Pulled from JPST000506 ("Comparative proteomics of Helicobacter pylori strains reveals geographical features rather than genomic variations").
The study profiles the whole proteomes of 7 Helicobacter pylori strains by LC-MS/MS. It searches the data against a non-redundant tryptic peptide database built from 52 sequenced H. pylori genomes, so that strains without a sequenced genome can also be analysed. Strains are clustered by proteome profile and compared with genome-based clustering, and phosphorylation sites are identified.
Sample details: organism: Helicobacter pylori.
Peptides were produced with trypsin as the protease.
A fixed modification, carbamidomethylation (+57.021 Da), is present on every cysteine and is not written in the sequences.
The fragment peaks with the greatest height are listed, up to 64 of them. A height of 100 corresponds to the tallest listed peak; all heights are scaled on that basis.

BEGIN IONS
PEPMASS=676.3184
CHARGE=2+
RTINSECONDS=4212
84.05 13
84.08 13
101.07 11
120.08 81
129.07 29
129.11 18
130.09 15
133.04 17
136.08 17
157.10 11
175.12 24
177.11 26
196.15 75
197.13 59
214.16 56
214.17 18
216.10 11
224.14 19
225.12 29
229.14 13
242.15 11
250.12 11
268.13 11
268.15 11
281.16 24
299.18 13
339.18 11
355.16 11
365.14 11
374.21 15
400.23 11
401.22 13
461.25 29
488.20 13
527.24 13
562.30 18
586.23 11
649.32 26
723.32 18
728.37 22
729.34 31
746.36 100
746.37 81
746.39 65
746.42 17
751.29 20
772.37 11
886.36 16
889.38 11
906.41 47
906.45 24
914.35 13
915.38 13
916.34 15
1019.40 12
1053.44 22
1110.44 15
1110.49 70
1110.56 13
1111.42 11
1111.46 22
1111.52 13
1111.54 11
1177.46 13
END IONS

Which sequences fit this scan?
QIGFCPSTSQAR
Match confidence: 99%
Other candidates: n/a

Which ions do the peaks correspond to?
y1 at 175.12, y4 at 461.25, y5 at 562.30, y6 at 649.32, y7 at 746.37, y8 at 906.41, y9 2+ at 527.24, y10 at 1110.49, b2 at 242.15, y7-H2O at 728.37, y7-NH3 at 729.34, y8-NH3 at 889.38, b2-H2O at 224.14, b2-NH3 at 225.12, b3-H2O at 281.16, a2 at 214.16, imm. C(cam) at 133.04

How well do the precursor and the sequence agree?
The deviation from the calculated m/z of 676.3248 is -9.5 ppm.

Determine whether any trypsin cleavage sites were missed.
There are none.

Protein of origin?
Tyrosine--tRNA ligase (tyrS, P56417, Helicobacter pylori), residues 349 to 360.